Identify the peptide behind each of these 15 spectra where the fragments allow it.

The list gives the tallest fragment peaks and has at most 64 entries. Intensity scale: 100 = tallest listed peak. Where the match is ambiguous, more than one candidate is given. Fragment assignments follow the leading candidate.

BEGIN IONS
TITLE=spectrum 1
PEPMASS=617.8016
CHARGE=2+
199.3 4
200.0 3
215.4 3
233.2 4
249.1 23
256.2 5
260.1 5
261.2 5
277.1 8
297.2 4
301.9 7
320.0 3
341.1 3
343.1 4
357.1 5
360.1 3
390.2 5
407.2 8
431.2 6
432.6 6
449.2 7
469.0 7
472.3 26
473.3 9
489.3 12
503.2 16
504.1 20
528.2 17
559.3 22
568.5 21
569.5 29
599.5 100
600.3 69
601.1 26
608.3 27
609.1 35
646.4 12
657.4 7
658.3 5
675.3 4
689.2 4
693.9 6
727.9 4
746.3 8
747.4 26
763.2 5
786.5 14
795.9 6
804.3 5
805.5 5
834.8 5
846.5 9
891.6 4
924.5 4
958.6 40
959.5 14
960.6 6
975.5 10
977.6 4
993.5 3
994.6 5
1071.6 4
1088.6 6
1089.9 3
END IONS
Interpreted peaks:
m/z 472.3: y4
m/z 657.4: y6 +NA
m/z 786.5: y7 +E
m/z 958.6: y8 +D[+57.0215]
m/z 277.1: b2 +YI
m/z 449.2: b3 +D[+57.0215]
m/z 975.5: b8
m/z 1088.6: b9 +L
m/z 431.2: b3-H2O
m/z 675.3: b5-NH3
m/z 249.1: a2
m/z 609.1: parent-H2O^2+
m/z 473.3: y4 M+1
m/z 959.5: y8 M+1
Leading candidate: YID[+57.0215]ENAPDLK
Conf.: fairly confident

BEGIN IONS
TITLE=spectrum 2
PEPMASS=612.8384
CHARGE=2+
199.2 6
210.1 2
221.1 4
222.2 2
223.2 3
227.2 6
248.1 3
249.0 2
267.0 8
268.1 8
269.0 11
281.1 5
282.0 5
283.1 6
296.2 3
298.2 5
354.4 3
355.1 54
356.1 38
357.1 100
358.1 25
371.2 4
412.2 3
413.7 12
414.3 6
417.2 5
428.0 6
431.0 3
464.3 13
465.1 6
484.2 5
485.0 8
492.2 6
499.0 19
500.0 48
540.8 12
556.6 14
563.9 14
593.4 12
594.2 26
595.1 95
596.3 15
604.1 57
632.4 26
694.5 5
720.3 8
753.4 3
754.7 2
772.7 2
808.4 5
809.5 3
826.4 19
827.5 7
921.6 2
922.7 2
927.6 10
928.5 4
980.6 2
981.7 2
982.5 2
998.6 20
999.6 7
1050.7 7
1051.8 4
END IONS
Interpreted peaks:
m/z 417.2: y3 +LER
m/z 632.4: y5 +TN
m/z 826.4: y6 +H[+57.0215]
m/z 413.7: y6^2+
m/z 927.6: y7 +T
m/z 464.3: y7^2+
m/z 998.6: y8 +A
m/z 500.0: y8^2+
m/z 556.6: y9^2+ +I
m/z 227.2: b2 +LI
m/z 298.2: b3 +A
m/z 593.4: b5 +TH[+57.0215]
m/z 694.5: b6 +T
m/z 921.6: b8 +NL
m/z 1050.7: b9 +E
m/z 980.6: y8-H2O
m/z 199.2: a2
m/z 604.1: parent-H2O^2+
m/z 827.5: y6 M+1
m/z 922.7: b8 M+1
m/z 928.5: y7 M+1
m/z 999.6: y8 M+1
m/z 1051.8: b9 M+1
Leading candidate: LIATH[+57.0215]TNLER
Conf.: fairly confident

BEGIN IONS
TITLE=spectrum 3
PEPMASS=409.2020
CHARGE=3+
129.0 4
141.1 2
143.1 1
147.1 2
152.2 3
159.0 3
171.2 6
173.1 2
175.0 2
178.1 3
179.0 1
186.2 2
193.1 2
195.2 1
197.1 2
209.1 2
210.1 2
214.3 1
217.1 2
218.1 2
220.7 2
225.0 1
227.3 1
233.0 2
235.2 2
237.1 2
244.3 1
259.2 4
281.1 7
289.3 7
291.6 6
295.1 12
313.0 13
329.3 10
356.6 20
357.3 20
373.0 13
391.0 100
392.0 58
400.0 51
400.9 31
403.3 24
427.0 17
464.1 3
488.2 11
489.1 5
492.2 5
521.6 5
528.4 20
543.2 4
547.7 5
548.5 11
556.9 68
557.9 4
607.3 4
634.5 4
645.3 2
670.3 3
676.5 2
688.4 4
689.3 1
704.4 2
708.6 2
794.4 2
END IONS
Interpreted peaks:
m/z 289.3: y2 +NR
m/z 528.4: y8^2+
m/z 556.9: y9^2+ +G
m/z 171.2: b2 +LG
m/z 373.0: y6-H2O^2+ or y6-NH3^2+
m/z 403.3: parent-H2O^3+
Leading candidate: LGVH[+57.0215]EDTQNR
Conf.: tentative
Not ruled out: LGVHED[+57.0215]TQNR [doubtful]; LGVHE[+57.0215]DTQNR [doubtful]

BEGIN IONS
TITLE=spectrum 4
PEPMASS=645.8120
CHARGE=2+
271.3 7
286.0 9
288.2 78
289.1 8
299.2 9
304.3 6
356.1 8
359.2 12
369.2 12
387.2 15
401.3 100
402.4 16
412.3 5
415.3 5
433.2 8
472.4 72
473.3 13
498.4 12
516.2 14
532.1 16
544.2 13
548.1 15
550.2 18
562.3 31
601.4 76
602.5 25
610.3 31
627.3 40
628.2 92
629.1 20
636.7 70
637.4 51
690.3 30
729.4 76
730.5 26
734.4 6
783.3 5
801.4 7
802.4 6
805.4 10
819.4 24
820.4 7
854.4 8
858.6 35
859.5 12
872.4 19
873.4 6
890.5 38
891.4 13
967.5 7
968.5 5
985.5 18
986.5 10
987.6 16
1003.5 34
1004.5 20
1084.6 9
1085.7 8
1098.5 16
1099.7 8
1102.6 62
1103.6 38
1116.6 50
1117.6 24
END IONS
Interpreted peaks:
m/z 288.2: y2 +LR
m/z 401.3: y3 +L
m/z 472.4: y4 +A
m/z 601.4: y5 +E
m/z 729.4: y6 +Q
m/z 858.6: y7 +E
m/z 987.6: y8 +E
m/z 1102.6: y9 +S[+27.9949]
m/z 304.3: b3 +STS[+27.9949]
m/z 433.2: b4 +E
m/z 562.3: b5 +E
m/z 690.3: b6 +Q
m/z 819.4: b7 +E
m/z 890.5: b8 +A
m/z 1003.5: b9 +L
m/z 1116.6: b10 +L
m/z 271.3: y2-NH3
m/z 1084.6: y9-H2O
m/z 415.3: b4-H2O
m/z 544.2: b5-H2O
m/z 801.4: b7-H2O
m/z 872.4: b8-H2O
m/z 985.5: b9-H2O
m/z 1098.5: b10-H2O
m/z 636.7: parent-H2O^2+
m/z 402.4: y3 M+1
m/z 473.3: y4 M+1
m/z 730.5: y6 M+1
m/z 820.4: b7 M+1
m/z 859.5: y7 M+1
m/z 891.4: b8 M+1
m/z 986.5: b9-H2O M+1
m/z 1004.5: b9 M+1
m/z 1099.7: b10-H2O M+1
m/z 1103.6: y9 M+1
m/z 1117.6: b10 M+1
Leading candidate: STS[+27.9949]EEQEALLR
Conf.: fairly confident

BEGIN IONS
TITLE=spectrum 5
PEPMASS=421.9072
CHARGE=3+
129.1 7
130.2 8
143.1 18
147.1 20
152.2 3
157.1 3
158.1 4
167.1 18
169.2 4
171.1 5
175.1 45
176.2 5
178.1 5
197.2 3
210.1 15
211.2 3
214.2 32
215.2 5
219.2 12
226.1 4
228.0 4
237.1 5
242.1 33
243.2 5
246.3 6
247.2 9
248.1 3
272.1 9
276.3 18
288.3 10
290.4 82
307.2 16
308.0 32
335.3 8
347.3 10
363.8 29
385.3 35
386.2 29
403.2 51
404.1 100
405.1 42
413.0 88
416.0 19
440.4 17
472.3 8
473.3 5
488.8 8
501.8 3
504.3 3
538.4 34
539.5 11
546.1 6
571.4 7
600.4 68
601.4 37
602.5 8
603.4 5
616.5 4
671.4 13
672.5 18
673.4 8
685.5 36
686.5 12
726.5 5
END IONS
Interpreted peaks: nothing assigned
Leading candidate: unknown

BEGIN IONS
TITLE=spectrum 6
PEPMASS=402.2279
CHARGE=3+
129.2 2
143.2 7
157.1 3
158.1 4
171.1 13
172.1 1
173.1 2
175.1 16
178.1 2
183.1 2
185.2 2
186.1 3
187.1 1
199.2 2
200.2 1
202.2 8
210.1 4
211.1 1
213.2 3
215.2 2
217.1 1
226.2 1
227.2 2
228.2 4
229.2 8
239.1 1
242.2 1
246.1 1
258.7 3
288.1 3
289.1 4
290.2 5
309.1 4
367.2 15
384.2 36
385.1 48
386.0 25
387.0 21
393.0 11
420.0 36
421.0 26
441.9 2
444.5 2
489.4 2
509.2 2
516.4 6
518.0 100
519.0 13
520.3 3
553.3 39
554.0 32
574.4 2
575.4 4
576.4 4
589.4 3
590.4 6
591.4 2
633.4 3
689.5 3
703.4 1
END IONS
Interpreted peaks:
m/z 175.1: y1 +R
m/z 290.2: y2 +D
m/z 202.2: y3^2+ +L
m/z 516.4: y4 +L
m/z 258.7: y4^2+
m/z 518.0: y8^2+
m/z 553.3: y9^2+ +A
m/z 171.1: b2 +VA
m/z 228.2: b3 +G
m/z 689.5: b6 +KFE[+57.0215]
m/z 393.0: b7-H2O^2+
m/z 143.2: a2
Leading candidate: VAGKFE[+57.0215]LLDR
Conf.: tentative
Not ruled out: VAGK[+57.0215]FELLDR [doubtful]

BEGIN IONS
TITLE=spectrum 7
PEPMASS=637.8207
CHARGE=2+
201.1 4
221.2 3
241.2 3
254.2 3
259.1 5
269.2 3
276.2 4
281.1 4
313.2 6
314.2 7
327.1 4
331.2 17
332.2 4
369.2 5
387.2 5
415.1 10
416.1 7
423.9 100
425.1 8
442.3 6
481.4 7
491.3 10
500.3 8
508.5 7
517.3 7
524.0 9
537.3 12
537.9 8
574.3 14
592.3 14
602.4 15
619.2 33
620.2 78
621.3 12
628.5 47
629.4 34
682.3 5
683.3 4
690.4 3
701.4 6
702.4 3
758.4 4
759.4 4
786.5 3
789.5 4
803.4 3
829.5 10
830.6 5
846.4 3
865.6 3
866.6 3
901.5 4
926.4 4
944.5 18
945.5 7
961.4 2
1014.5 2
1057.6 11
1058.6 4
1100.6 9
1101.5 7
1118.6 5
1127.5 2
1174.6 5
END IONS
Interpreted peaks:
m/z 331.2: y2 +RR
m/z 517.3: y3 +E[+57.0215]
m/z 846.4: y6 +AEE
m/z 423.9: y6^2+
m/z 961.4: y7 +D
m/z 481.4: y7^2+
m/z 537.9: y8^2+ +L
m/z 201.1: b2 +SL
m/z 500.3: b5 +LDA
m/z 944.5: b8 +EEE[+57.0215]
m/z 1100.6: b9 +R
m/z 313.2: y2-H2O
m/z 829.5: y6-NH3
m/z 1057.6: y8-NH3
m/z 926.4: b8-H2O
m/z 628.5: parent-H2O^2+
m/z 830.6: y6-NH3 M+1
m/z 945.5: b8 M+1
m/z 1058.6: y8-NH3 M+1
m/z 1101.5: b9 M+1
Leading candidate: SLLDAEEE[+57.0215]RR
Conf.: tentative
Not ruled out: SLLDAEE[+57.0215]ERR [doubtful]

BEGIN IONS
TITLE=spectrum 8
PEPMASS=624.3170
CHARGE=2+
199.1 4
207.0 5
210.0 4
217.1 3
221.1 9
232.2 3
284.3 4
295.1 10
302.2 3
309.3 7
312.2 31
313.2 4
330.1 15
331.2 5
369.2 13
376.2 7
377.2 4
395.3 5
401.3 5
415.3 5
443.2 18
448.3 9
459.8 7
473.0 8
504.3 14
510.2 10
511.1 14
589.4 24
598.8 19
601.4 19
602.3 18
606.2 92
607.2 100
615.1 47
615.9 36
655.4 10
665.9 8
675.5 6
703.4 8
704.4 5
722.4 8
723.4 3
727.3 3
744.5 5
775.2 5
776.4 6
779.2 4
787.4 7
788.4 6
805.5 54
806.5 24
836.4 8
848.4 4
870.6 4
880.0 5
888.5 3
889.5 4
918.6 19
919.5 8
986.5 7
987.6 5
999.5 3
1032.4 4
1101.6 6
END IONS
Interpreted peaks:
m/z 376.2: y3 +NDK
m/z 504.3: y4 +K
m/z 805.5: y6 +WN[+0.9840]
m/z 918.6: y7 +L
m/z 459.8: y7^2+
m/z 217.1: b2 +DT
m/z 330.1: b3 +L
m/z 443.2: b4 +L
m/z 744.5: b6 +WN[+0.9840]
m/z 986.5: b8 +KN
m/z 1101.6: b9 +D
m/z 787.4: y6-H2O
m/z 199.1: b2-H2O
m/z 312.2: b3-H2O
m/z 727.3: b6-NH3
m/z 302.2: a3
m/z 415.3: a4
m/z 601.4: y5-H2O or a5
m/z 615.1: parent-H2O^2+
m/z 806.5: y6 M+1
m/z 919.5: y7 M+1
m/z 987.6: b8 M+1
Leading candidate: DTLLWN[+0.9840]KNDK
Conf.: confident

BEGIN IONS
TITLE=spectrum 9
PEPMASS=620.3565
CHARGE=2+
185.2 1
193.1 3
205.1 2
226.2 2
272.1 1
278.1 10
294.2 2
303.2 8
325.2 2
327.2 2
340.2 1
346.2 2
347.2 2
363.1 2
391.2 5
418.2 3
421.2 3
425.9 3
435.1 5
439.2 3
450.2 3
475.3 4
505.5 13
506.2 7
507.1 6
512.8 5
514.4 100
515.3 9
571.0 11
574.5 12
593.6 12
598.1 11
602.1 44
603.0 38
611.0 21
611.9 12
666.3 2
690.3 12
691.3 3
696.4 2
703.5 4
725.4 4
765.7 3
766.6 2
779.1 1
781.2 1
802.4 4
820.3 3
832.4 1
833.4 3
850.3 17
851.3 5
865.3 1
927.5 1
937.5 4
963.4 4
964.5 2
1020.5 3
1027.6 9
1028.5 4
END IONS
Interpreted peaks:
m/z 303.2: y2 +RK
m/z 418.2: y3 +N[+0.9840]
m/z 475.3: y4 +G
m/z 574.5: y5 +V
m/z 703.5: y6 +E
m/z 802.4: y7 +V
m/z 1027.6: y9 +PQ
m/z 514.4: y9^2+
m/z 571.0: y10^2+ +I
m/z 765.7: b7
m/z 937.5: b9 +GN[+0.9840]
m/z 505.5: y9-H2O^2+
m/z 421.2: b4-NH3
m/z 1028.5: y9 M+1
Leading candidate: VIPQVEVGN[+0.9840]RK
Conf.: confident

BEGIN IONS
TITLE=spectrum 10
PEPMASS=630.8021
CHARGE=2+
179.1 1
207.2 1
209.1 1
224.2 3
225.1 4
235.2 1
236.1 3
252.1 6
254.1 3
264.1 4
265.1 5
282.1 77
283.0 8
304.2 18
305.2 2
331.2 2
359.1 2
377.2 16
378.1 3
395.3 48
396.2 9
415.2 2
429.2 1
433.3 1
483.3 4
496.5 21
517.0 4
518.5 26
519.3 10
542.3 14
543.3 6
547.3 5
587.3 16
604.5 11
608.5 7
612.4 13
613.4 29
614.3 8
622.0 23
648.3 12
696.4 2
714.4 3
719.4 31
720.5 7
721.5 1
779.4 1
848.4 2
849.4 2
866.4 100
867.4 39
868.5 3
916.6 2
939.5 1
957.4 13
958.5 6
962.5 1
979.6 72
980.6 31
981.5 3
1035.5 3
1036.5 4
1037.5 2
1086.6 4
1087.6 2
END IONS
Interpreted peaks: nothing assigned
Leading candidate: unknown

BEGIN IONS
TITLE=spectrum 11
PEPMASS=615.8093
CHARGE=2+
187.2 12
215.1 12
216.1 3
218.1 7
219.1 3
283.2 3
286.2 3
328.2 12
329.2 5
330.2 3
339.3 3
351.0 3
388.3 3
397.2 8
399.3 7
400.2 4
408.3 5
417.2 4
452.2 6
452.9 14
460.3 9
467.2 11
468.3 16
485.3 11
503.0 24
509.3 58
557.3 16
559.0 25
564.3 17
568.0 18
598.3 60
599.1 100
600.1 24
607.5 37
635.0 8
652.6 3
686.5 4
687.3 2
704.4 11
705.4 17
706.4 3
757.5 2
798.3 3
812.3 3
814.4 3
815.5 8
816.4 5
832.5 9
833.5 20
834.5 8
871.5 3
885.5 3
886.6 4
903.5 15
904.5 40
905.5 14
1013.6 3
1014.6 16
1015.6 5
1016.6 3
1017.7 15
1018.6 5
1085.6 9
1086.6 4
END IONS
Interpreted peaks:
m/z 218.1: y2 +AK
m/z 704.4: y5 +YH[+57.0215]E
m/z 832.5: y6 +Q
m/z 903.5: y7 +A
m/z 215.1: b2 +DV
m/z 328.2: b3 +L
m/z 399.3: b4 +A
m/z 1013.6: b8
m/z 686.5: y5-H2O
m/z 814.4: y6-H2O
m/z 815.5: y6-NH3
m/z 885.5: y7-H2O
m/z 886.6: y7-NH3
m/z 187.2: a2
m/z 816.4: y6-NH3 M+1
Leading candidate: DVLAQYH[+57.0215]EAK
Conf.: leaning

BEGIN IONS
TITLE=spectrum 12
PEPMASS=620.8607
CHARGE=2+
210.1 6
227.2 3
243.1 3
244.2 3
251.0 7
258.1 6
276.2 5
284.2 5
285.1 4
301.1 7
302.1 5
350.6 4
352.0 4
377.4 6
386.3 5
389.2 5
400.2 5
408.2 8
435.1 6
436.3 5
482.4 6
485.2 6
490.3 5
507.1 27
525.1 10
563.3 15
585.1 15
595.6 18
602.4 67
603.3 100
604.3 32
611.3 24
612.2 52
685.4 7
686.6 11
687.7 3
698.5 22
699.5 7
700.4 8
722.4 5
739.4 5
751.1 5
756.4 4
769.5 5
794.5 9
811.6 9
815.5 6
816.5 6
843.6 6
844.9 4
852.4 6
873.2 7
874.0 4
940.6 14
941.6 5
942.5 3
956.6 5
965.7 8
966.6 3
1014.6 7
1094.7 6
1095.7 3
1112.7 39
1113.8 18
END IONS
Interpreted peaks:
m/z 276.2: y2 +EK
m/z 389.2: y3 +L
m/z 698.5: y6 +PVL
m/z 811.6: y7 +I
m/z 940.6: y8 +E
m/z 1112.7: y9 +D[+57.0215]
m/z 965.7: b8
m/z 258.1: y2-H2O
m/z 794.5: y7-NH3
m/z 284.2: b2-NH3
m/z 722.4: b6-NH3
m/z 612.2: parent-H2O^2+
m/z 699.5: y6 M+1
m/z 941.6: y8 M+1
m/z 966.6: b8 M+1
m/z 1113.8: y9 M+1
Leading candidate: KD[+57.0215]EIPVLLEK
Conf.: leaning

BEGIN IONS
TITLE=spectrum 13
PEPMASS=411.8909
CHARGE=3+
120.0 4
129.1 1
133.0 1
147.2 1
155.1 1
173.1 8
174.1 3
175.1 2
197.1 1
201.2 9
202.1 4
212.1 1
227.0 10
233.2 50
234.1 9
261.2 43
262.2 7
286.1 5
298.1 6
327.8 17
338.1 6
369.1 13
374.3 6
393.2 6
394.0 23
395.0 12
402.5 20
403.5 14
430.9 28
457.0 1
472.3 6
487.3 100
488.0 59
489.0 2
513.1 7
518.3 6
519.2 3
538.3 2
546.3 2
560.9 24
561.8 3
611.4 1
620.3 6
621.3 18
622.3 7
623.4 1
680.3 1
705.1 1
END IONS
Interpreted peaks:
m/z 402.5: y6^2+
m/z 430.9: y7^2+ +G
m/z 487.3: y8^2+ +I
m/z 560.9: y9^2+ +F
m/z 261.2: b2 +LF
m/z 374.3: b3 +I
m/z 546.3: b5 +GD
m/z 393.2: y6-H2O^2+
m/z 233.2: a2
m/z 120.0: imm F
Leading candidate: LFIGDQNNK[+57.0215]K
Conf.: tentative
Not ruled out: LFIGD[+57.0215]QNNKK [doubtful]

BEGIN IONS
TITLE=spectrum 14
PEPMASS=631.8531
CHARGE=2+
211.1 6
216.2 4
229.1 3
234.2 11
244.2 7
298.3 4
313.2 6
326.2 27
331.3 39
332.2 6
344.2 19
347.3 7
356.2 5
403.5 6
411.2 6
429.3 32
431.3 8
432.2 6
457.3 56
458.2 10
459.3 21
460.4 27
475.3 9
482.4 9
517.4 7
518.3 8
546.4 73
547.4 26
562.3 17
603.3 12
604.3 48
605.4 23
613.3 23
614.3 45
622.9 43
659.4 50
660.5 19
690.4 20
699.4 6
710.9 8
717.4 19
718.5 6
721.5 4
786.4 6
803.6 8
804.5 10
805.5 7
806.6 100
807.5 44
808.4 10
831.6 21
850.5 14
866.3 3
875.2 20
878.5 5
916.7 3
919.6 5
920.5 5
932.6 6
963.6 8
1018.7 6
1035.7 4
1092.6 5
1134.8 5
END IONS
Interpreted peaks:
m/z 234.2: y2 +SK
m/z 331.3: y3 +P
m/z 459.3: y4 +K
m/z 546.4: y5 +S
m/z 659.4: y6 +L
m/z 806.6: y7 +F
m/z 919.6: y8 +I
m/z 460.4: y8^2+
m/z 229.1: b2 +[+27.9949]-LS
m/z 344.2: b3 +D
m/z 457.3: b4 +I
m/z 604.3: b5 +F
m/z 717.4: b6 +L
m/z 804.5: b7 +S
m/z 932.6: b8 +K
m/z 216.2: y2-H2O
m/z 313.2: y3-H2O
m/z 211.1: b2-H2O
m/z 326.2: b3-H2O
m/z 699.4: b6-H2O
m/z 786.4: b7-H2O
m/z 429.3: a4
m/z 622.9: parent-H2O^2+
m/z 458.2: b4 M+1
m/z 547.4: y5 M+1
m/z 605.4: b5 M+1
m/z 660.5: y6 M+1
m/z 718.5: b6 M+1
m/z 807.5: y7 M+1
Leading candidate: [+27.9949]-LSDIFLSKPSK
Conf.: fairly confident

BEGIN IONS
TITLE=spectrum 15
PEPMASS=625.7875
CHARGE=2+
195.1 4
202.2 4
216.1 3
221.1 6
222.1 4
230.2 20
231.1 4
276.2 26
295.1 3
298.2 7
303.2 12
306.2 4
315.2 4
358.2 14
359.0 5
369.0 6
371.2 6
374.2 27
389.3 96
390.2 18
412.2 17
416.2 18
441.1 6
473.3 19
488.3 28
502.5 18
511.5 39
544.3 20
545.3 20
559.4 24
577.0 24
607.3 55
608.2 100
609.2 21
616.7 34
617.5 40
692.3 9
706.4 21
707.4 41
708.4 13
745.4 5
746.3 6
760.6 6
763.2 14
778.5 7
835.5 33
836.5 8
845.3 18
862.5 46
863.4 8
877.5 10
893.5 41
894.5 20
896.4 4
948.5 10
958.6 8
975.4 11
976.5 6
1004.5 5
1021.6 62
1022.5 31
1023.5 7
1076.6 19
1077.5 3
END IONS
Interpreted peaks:
m/z 276.2: y2 +TR
m/z 389.3: y3 +L
m/z 488.3: y4 +V
m/z 559.4: y5 +A
m/z 706.4: y6 +M[+15.9949]
m/z 835.5: y7 +E
m/z 1021.6: y8 +E[+57.0215]
m/z 511.5: y8^2+
m/z 230.2: b2 +ND
m/z 416.2: b3 +E[+57.0215]
m/z 545.3: b4 +E
m/z 692.3: b5 +M[+15.9949]
m/z 763.2: b6 +A
m/z 862.5: b7 +V
m/z 975.4: b8 +L
m/z 1076.6: b9 +T
m/z 371.2: y3-H2O
m/z 1004.5: y8-NH3
m/z 745.4: b6-H2O
m/z 746.3: b6-NH3
m/z 845.3: b7-NH3
m/z 202.2: a2
m/z 616.7: parent-H2O^2+
m/z 390.2: y3 M+1
m/z 836.5: y7 M+1
m/z 863.4: b7 M+1
m/z 976.5: b8 M+1
m/z 1022.5: y8 M+1
m/z 1077.5: b9 M+1
Leading candidate: NDE[+57.0215]EM[+15.9949]AVLTR
Conf.: leaning

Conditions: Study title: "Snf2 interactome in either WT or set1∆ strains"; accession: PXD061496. Biological source: Saccharomyces cerevisiae. The study asks whether the histone H3K4 methyltransferase complex SET1C/COMPASS interacts with and methylates the SWI/SNF remodeler subunit Snf2 in vivo. GFP-tagged Snf2 was affinity-purified with GFP nanobodies from wild-type and set1 deletion yeast strains (three biological replicates each, plus untagged controls), and co-purifying proteins and modifications were identified by LC-MS/MS. The peptides come from proteins digested with trypsin. Mass spectrometer used: Orbitrap Fusion. Low-resolution MS/MS; allow 0.5 m/z on fragment masses.